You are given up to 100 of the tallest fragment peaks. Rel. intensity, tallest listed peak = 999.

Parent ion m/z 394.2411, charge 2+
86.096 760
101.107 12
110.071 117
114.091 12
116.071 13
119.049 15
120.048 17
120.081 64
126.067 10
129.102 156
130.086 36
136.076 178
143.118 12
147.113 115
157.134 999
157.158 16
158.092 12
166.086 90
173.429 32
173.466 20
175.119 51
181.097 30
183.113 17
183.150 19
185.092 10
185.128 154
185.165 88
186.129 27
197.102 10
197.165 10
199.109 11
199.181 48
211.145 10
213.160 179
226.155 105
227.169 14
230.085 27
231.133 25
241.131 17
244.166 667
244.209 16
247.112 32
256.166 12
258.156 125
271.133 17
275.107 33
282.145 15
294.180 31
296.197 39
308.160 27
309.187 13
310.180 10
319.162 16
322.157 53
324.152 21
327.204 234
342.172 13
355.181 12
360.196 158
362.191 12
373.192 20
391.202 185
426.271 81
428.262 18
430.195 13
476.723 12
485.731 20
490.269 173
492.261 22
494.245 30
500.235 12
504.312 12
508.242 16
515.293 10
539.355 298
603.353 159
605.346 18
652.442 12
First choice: AIIVM(ox)PK
Estimated confidence: 0.99
Modified residues: oxidation on M5 | Theoretical neutral mass: 786.4673 Da | Explained intensity: 75% | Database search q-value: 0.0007 | From protein: threonine ammonia-lyase (ilvA, D5RDB3) | Protein positions: 94-100 | Species: Fusobacterium nucleatum | Observed mass: 786.468 Da | Order taken from the database: A1-I2
Fragment assignments:
imm. L/I 86.096
imm. K 101.107
y1-H2O 129.102
y1-NH3 130.086
y1 147.113
a2 157.134
b2 185.128
int(IV-CO) 185.165
int(IV) 213.160
y2-H2O 226.155
y2 244.166
int(VM(ox)) 247.112
y3-CH4SO 327.204
int(IVM(ox)) 360.196
y3-H2O 373.192
y3 391.202
y4-CH4SO 426.271
y4 490.269
y5-CH4SO 539.355
y5 603.353
y6-CH4SO 652.442

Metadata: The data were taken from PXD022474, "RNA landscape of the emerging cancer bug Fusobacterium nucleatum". Taxonomy: Fusobacterium nucleatum subsp. nucleatum ATCC 23726. The sample: strain: ATCC 23726. The digesting enzyme was trypsin. Note that the data were acquired on Orbitrap Fusion with HCD fragmentation.